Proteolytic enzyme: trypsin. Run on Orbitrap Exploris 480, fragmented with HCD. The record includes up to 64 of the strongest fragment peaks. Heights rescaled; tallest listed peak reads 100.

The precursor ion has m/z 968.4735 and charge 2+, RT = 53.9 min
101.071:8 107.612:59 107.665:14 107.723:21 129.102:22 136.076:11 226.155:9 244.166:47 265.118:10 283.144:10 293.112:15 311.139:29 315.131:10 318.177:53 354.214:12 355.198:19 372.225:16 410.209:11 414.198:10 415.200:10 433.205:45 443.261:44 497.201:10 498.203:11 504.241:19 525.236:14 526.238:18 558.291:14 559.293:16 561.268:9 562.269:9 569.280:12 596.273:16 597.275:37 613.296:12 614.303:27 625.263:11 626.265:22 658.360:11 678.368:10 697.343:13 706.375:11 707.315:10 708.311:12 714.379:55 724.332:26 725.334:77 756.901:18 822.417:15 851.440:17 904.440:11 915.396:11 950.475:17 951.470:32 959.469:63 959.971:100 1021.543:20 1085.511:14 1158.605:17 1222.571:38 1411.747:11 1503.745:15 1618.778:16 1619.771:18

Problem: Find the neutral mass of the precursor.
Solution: The m/z less the proton mass (1.00728), all multiplied by 2, is 1934.932 Da.

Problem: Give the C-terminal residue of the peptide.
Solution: K, that is, lysine.

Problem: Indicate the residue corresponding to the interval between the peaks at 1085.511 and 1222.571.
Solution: The spacing of 137.060 matches histidine (H), whose residue mass is 137.059.

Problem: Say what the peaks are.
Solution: 318.177: y(4); 433.205: y(5) +N(deam); 504.241: y(6) +A; 714.379: y(8) +PL; 851.440: y(9) +H; 1021.543: y(11) +GI; 1158.605: y(12) +H; 1411.747: y(15) +GPV; 706.375: y(15)²⁺; 756.901: y(16)²⁺ +T; 822.417: y(17)²⁺ +M; 293.112: b(2) +EY; 915.396: b(8); 1085.511: b(10) +GI; 1222.571: b(11) +H; 1503.745: b(14) +PLA; 1618.778: b(15) +N(deam); 129.102: y(1)-H2O; 265.118: a(2); 959.469: prec-H2O²⁺; 355.198: TGPV internal; 136.076: imm Y; 959.971: prec-H2O²⁺ 13C; 1619.771: b(15) 13C

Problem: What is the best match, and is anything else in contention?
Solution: EYMTGPVHGIHPLAN(deam)GGGK (prob. 99%)

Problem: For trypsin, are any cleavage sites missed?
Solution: Missed sites: 0.

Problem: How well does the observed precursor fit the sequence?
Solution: m/z calculated: 968.4727. Resulting error: +0.8 ppm.